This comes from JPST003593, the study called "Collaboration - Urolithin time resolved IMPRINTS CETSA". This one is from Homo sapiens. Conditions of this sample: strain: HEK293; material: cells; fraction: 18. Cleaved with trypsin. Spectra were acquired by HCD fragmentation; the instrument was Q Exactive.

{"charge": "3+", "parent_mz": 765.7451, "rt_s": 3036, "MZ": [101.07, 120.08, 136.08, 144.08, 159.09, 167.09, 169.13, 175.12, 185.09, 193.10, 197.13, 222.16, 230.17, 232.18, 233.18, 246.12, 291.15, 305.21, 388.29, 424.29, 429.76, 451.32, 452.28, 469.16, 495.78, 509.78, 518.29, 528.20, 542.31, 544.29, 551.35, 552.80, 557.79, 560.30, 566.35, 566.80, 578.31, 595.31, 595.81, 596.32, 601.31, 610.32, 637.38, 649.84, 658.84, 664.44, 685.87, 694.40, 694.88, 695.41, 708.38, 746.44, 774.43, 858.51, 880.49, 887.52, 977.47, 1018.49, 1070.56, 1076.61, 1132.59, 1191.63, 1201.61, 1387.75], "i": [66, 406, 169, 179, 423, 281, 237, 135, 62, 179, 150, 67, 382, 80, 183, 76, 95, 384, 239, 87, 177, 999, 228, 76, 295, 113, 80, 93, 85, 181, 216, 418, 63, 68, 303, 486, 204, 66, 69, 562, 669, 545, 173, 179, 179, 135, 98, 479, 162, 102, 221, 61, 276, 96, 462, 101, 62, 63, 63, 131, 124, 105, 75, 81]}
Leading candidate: [+304.2071]-FVIH[+57.0215]C[+57.0215]NSPVWGADK[+304.2071]
Probability correct: 0.90
Mods: a TMTpro tag on the N-terminus, carbamidomethylation on H4, carbamidomethylation on C5 and a TMTpro tag on K14; Formula: C92[13C]14H161N23[15N]4O27S; Theoretical neutral mass: 2294.2127 Da; Mass error: +0.3 ppm; Matched intensity: 59%; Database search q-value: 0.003; Protein: Core histone macro-H2A.1 (MACROH2A1, O75367); Species: Homo sapiens; Order taken from the database: none
Peak labels:
- y1, 451.32
- b7-H2O^2, 601.31
- b7^2, 610.32
- b6^2, 566.80
- y4, 694.40
- y5, 880.49
- Imm-W, 159.09
- Imm-F, 120.08
- intact tag, 305.21
- y2, 566.35
- internal-PV-CO, 169.13
- b1, 452.28
- b9^2, 708.38
- b2, 551.35
- b8^2, 658.84
- b8-H2O^2, 649.84
- b4^2, 429.76
- y3, 637.38
- internal-PV, 197.13
- b3, 664.44
- y7, 1076.61
- b6, 1132.59
- b5^2, 509.78
- b4, 858.51
- a1, 424.29
- internal-H[+57.0215]C[+57.0215]N, 469.16
- b7-H2O, 1201.61
- b6-H2O^2, 557.79
- internal-SP, 185.09